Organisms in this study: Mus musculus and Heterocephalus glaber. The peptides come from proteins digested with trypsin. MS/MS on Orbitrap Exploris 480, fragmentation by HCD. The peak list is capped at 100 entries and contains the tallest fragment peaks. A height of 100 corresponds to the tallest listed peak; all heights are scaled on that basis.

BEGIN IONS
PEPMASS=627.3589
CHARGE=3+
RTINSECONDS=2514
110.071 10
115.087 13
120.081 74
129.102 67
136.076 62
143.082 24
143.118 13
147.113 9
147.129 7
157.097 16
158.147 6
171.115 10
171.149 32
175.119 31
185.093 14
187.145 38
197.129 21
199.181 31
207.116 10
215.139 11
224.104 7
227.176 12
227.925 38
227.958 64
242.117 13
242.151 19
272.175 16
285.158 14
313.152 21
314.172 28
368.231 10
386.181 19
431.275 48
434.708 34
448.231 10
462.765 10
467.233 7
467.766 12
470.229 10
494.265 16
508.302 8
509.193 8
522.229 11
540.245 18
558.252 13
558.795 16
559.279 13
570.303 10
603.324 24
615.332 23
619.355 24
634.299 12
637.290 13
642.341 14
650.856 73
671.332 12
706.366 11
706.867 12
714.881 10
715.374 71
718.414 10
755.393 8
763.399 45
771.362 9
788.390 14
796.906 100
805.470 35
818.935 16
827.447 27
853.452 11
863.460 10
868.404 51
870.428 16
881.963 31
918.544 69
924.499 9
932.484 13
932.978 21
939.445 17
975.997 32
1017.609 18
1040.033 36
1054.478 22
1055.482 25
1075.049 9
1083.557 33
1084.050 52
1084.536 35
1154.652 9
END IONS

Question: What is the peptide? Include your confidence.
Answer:
  IIKPC[Carbamidomethyl]NHVLSVSFPIR [0.99]

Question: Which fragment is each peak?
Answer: imm(H) = 110.071, imm(F) = 120.081, y1 = 175.119, a2 = 199.181, b2 = 227.176, y3-NH3 = 368.231, PC[Carbamidomethyl]NH internal = 509.193, y5 = 619.355, y12-NH3++ = 706.366, y12-NH3++ 13C = 706.867, y12++ = 714.881, y6 = 718.414, y13++ = 763.399, y7 = 805.470, y14-NH3++ = 818.935, y14++ = 827.447, b7 = 863.460, y8 = 918.544, y9 = 1017.609, y10 = 1154.652

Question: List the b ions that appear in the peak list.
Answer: b2 and b7.

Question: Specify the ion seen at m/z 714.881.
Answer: m/z 714.881: y12++, the last 12 residues (CNHVLSVSFPIR), charge 2+.

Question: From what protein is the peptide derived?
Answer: Glutamate dehydrogenase 1, mitochondrial (GLUD1, A0A0P6J7T9, Heterocephalus glaber), residues 104 to 119 (other genes whose proteins hold it: 1).

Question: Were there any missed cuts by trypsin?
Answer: No missed cleavages.